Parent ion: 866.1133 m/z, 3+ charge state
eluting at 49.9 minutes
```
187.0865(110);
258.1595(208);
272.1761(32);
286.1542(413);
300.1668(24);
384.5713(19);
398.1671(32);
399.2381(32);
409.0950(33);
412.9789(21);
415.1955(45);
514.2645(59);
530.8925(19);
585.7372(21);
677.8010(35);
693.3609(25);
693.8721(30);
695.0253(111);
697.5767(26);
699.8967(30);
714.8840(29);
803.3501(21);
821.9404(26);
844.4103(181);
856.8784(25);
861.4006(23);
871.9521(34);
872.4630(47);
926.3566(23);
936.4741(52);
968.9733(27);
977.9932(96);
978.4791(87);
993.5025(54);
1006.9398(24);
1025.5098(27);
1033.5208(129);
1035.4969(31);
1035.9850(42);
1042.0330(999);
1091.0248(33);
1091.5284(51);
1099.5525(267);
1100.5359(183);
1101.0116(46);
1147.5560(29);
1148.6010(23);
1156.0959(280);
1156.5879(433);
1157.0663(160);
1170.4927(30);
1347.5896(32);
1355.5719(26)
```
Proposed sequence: VWLDPNETNEIANANSRQQIRK (confidence 90%)
Chemical formula: C110H178N36O37 | Monoisotopic mass: 2595.3154 Da | Cleavages seen: 9 of 21 | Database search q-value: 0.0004 | Source protein: Large ribosomal subunit protein eL19 (Rpl19, P84099) | Taxon: Mus musculus | Neutral mass: 2595.318 Da
Annotation: 699.8967 = y12++, 871.9521 = y15++ +TNE, 936.4741 = y16++ +E, 993.5025 = y17++ +N, 1042.0330 = y18++ +P, 1099.5525 = y19++ +D, 1156.0959 = y20++ +L, 286.1542 = b2 +VW, 399.2381 = b3 +L, 514.2645 = b4 +D, 1091.0248 = b19++, 1147.5560 = b20++ +I, 1033.5208 = y18-NH3++, 258.1595 = a2, 415.1955 = int(WLD), 1091.5284 = b19++ iso1, 1156.5879 = y20++ iso1

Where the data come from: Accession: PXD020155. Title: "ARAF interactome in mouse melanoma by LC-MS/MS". The sample was sourced from Mus musculus. The sample: strain: NRAS-mutated mouse melanoma cells; material: cultured melanoma cells; medium: HAM F-12 with 10% fetal bovine serum; extract: anti-ARAF immunoprecipitation, on-bead tryptic digest. Digestion of the proteins employed trypsin. Fragmentation by HCD; spectra measured on Q Exactive HF-X.